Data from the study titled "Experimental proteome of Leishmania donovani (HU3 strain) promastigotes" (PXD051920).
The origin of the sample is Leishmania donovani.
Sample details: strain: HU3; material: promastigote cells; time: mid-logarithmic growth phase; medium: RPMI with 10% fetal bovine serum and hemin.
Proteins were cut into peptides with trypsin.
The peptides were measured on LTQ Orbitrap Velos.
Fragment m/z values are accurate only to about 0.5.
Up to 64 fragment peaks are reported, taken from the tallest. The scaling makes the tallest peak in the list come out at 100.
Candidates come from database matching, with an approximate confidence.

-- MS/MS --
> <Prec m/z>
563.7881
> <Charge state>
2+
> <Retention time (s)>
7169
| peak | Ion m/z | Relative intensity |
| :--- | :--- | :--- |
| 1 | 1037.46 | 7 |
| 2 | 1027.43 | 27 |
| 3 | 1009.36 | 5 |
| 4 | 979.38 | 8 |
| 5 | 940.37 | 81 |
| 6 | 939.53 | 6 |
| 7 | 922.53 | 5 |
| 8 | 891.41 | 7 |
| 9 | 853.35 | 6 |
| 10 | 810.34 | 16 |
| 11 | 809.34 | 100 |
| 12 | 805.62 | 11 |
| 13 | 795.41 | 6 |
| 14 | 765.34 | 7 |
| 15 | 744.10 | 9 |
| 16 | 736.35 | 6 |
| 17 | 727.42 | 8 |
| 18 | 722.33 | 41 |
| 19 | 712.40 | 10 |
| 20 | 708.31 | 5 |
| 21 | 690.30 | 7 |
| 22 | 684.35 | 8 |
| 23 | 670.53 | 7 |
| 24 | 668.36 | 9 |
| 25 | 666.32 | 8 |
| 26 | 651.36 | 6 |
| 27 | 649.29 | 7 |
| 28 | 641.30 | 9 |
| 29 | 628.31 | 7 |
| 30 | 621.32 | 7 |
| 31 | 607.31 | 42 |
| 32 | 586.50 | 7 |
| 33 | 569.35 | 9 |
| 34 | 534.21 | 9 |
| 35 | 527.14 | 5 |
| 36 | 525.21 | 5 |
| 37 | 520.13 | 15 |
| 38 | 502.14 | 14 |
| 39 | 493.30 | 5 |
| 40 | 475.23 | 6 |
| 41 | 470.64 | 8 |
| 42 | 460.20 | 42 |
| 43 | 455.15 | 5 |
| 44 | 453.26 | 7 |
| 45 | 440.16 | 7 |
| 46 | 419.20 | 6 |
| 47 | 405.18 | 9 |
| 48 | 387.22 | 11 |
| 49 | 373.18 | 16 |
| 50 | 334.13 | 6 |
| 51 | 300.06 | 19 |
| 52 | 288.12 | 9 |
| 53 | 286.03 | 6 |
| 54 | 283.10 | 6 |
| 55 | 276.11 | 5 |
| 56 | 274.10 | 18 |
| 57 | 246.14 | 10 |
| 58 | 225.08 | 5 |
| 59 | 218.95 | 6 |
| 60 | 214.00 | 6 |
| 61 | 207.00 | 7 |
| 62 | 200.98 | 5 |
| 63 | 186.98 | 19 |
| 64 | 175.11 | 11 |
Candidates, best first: {"VSMSDFSVVR": "99%"}
Formula: C48H79N13O16S; Cleavages seen: 9 of 9; Species: Leishmania donovani
Ions assigned:
- y(7), 809.34
- y(8), 940.37
- y(4), 460.20
- y(5), 607.31
- y(6), 722.33
- y(9), 1027.43
- b(2), 186.98
- b(3)-H2O, 300.06
- y(2), 274.10
- y(7) isotope, 810.34
- y(3), 373.18
- b(5), 520.13
- b(5)-H2O, 502.14
- y(1), 175.11
- b(4)-H2O, 387.22
- b(4) or y(7)(2+), 405.18
- y(8)(2+), 470.64
- b(6)-H2O, 649.29
- b(8), 853.35
- b(7)-H2O, 736.35
- y(9)-H2O, 1009.36